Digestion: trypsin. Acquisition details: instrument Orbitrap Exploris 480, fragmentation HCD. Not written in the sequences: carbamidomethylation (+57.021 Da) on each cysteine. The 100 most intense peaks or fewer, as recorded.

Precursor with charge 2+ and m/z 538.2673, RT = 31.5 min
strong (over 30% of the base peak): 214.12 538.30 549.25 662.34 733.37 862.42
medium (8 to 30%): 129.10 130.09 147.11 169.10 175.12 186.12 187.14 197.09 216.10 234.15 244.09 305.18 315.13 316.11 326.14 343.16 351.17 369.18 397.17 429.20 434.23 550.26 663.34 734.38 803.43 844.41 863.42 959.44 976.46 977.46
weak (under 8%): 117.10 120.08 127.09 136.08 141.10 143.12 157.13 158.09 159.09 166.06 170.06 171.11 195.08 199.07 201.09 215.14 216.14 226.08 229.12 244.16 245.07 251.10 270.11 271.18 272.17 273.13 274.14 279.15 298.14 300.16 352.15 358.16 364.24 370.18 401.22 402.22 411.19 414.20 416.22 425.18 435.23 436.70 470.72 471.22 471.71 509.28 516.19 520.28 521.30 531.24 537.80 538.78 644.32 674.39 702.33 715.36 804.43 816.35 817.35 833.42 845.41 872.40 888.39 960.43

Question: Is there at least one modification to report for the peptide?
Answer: No modifications to list.

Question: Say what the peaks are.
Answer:
y6 662.34
y7 733.37
b2 214.12
y5 549.25
y8 862.42
y9 976.46
y1-H2O 129.10
y2 234.15
b2-NH3 197.09
y4 434.23
y3 305.18
internal NE 244.09
y1 147.11
b3-NH3 326.14
y8 isotope 863.42
y7 isotope 734.38
b3 343.16
y6 isotope 663.34
a2 186.12
internal NEA 315.13
y8-H2O 844.41
y9 isotope 977.46
internal NE-CO 216.10
y9-NH3 959.44
b4-NH3 397.17
y5 isotope 550.26
internal DEA 316.11
y1-NH3 130.09
internal EAID 429.20
y4-H2O 416.22
internal NE-H2O 226.08
y2-H2O 216.14
internal EA 201.09
internal IDE 358.16
y5-H2O 531.24
internal ID 229.12
y8-H2O isotope 845.41
y9-NH3 isotope 960.43
b4 414.20
y6-H2O 644.32
y7-H2O 715.36
y4 isotope 435.23
internal AID 300.16

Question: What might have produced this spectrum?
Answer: VNEAIDEASK - confident, 99%

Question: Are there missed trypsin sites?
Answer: It has none.

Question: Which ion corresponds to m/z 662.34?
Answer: That peak, m/z 662.34, is y6: the last 6 residues (IDEASK), charge 1+.

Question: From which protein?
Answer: Double-strand break repair protein (MRE11, Q9GZJ8), residues 337 to 346.

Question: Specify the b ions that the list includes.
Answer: b2, b3 and b4.